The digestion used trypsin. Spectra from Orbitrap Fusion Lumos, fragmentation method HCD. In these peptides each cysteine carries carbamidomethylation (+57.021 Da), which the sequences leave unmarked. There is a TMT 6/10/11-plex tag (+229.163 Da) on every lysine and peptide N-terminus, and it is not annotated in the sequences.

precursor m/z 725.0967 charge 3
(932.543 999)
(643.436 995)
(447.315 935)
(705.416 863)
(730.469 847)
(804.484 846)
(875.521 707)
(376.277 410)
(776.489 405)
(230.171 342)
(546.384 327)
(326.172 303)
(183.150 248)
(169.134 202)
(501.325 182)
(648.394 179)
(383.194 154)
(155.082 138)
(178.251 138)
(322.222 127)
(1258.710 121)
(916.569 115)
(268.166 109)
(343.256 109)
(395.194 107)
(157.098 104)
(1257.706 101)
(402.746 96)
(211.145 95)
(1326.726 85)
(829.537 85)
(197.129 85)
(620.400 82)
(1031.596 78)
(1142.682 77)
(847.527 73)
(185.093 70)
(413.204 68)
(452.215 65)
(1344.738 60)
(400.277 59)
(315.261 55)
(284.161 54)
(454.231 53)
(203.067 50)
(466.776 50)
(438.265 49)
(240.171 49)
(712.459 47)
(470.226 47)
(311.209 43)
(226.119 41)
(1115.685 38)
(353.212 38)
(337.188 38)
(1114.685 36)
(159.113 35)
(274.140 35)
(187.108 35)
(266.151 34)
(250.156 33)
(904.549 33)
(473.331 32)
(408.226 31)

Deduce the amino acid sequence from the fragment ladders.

The precursor ion (m/z 725.0967, charge 3+) has a neutral mass of 2172.268 Da.

y series (read from the C-terminus; start 19.018, water plus a proton):
y1 376.277: +357.259 = K(+229.16)
y2 447.315: +71.038 = A
y3 546.384: +99.069 = V
y4 643.436: +97.052 = P
y5 730.469: +87.033 = S
y6 829.537: +99.068 = V
y7 916.569: +87.032 = S
y8 1031.596: +115.027 = D
Beyond the last y ion, up to the whole peptide (MH+): 1141.68 = unidentified residues

b ladder (N-terminus first), start = proton (1.007):
b1 343.256: +342.249 = L/I with the terminal +229.16
b2 400.277: +57.021 = G
b3 501.325: +101.048 = T
b4 648.394: +147.069 = F
b5 705.416: +57.022 = G
b6 804.484: +99.068 = V
b7 875.521: +71.037 = A
b8 932.543: +57.022 = G
b10 1142.682: +210.139 = a gap that could be L/I + P
b11 1257.706: +115.024 = D
b12 1344.738: +87.032 = S

Putting the steps together: LGTFGVAG[gap 210.139]DSVSPVAK. This is not a full sequence. L stands for leucine or isoleucine, which have the same mass.

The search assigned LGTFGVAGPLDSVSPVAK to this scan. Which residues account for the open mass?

210.139 = PL (calculated 210.137)
Its calculated mass is 2172.256 Da, and the precursor gives 2172.268.

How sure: very high, 99%
Fragment annotation: int(GP) 155.082; int(GV) 157.098; int(SV-CO) 159.113; int(PV-CO) 169.134; int(PL-CO) 183.150; int(SP) 185.093; int(SV) 187.108; int(PV) 197.129; int(DS) 203.067; int(PL) 211.145; int(AGP) 226.119; tag ion 230.171; int(VSP-H2O) 266.151; int(GPL) 268.166; int(SVS) 274.140; int(VSP) 284.161; a1 315.261; y4++ 322.222; int(PLD) 326.172; b1 343.256; y1 376.277; int(GPLD) 383.194; b2 400.277; int(PLDS) 413.204; y2 447.315; a3 473.331; b3 501.325; y3 546.384; a4 620.400; y4 643.436; b4 648.394; b5 705.416; y5-H2O 712.459; y5 730.469; a6 776.489; b6 804.484; y6 829.537; a7 847.527; b7 875.521; a8 904.549; y7 916.569; b8 932.543; y8 1031.596; a10 1114.685; a10 13C 1115.685; b10 1142.682; b11 1257.706; b11 13C 1258.710; b12-H2O 1326.726; b12 1344.738